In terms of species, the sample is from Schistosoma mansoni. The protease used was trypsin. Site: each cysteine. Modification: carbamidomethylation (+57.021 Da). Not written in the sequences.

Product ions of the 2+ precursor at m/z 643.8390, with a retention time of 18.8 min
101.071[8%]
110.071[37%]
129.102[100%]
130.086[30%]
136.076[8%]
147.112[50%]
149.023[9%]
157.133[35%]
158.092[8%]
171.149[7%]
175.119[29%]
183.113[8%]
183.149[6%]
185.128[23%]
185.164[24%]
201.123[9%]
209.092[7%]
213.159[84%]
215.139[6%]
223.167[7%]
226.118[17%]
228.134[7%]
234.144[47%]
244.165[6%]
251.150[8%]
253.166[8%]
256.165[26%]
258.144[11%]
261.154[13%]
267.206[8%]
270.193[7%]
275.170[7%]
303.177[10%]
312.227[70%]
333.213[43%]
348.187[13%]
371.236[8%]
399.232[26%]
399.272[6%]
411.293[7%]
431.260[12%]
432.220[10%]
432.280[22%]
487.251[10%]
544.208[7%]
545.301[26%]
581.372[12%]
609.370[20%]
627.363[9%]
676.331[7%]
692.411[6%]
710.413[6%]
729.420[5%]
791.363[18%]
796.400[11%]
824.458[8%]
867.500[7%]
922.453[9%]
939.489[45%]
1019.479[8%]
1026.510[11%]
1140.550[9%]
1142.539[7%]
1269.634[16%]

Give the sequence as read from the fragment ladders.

The precursor's neutral mass is 1285.663 Da, given m/z 643.8390 and charge 2+.

y ladder from the C-terminus, baseline water + proton = 19.018:
y1 147.112: +128.094 = K
y2 261.154: +114.042 = N
y3 348.187: +87.033 = S
From the end of the y ladder to the whole peptide (MH+): 938.48 = unidentified residues

Reading the b ions from the N-terminus, with a proton (1.007) as the start:
b2 270.193: +269.186 = maybe L/I + R; order not shown
b3 399.232: +129.039 = E
b5 609.370: +210.138 = maybe L/I + P; order not shown
b6 710.413: +101.043 = T
b7 824.458: +114.045 = N
b8 939.489: +115.031 = D
b9 1026.510: +87.021 = S
b10 1140.550: +114.040 = N
Last b ion to MH+ minus water: 128.11 = K

That gives <gap 269.186>E<gap 210.138>TNDSNK; these steps do not settle the rest.

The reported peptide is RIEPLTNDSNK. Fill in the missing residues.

269.186: RI, 269.185 by calculation
210.138: PL, 210.137 by calculation
The whole peptide comes to 1285.663 Da, against 1285.663 measured.

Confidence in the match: 99%
Identified fragments:
129.10 → y1-H2O
130.09 → y1-NH3
147.11 → y1
253.17 → b2-NH3
261.15 → y2
270.19 → b2
348.19 → y3
371.24 → a3
399.23 → b3
581.37 → a5
609.37 → b5
692.41 → b6-H2O
710.41 → b6
824.46 → b7
922.45 → b8-NH3
939.49 → b8
1026.51 → b9
1140.55 → b10